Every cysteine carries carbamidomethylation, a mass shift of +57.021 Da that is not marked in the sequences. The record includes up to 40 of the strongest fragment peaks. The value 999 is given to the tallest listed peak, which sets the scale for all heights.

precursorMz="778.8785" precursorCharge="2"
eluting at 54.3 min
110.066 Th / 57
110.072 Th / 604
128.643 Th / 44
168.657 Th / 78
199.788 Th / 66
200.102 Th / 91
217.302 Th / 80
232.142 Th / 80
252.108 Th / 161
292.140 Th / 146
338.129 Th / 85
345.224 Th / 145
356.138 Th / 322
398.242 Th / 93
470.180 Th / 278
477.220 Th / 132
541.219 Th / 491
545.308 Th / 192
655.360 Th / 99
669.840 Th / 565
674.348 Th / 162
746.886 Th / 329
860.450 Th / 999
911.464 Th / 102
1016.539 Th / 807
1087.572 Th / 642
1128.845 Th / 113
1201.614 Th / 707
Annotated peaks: {"110.07": "imm H", "232.14": "y2", "252.11": "int. HN", "292.14": "b3-CH4SO", "338.13": "b3-H2O", "345.22": "y3", "356.14": "b3", "470.18": "b4", "477.22": "b5-CH4SO", "541.22": "b5", "545.31": "y5", "669.84": "y13(2+)", "674.35": "y6", "860.45": "y8", "1016.54": "y10", "1087.57": "y11", "1201.61": "y12"}
Potential peptides:
1. M(ox)AHNAGVSVEAELGR | almost certain
Precursor mass error: +0.7 ppm
Matched intensity: 85%
Backbone bonds with an ion: 9 of 14
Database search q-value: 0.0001
From protein: Fructose-bisphosphate aldolase (fba, P56109)
Residues: 123-137
Precursor neutral mass: 1555.742 Da

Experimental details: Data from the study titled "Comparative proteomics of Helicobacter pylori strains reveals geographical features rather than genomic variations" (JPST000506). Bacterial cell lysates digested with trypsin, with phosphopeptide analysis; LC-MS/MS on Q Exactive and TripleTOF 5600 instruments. Conditions of this sample: organism: Helicobacter pylori. Protease: trypsin.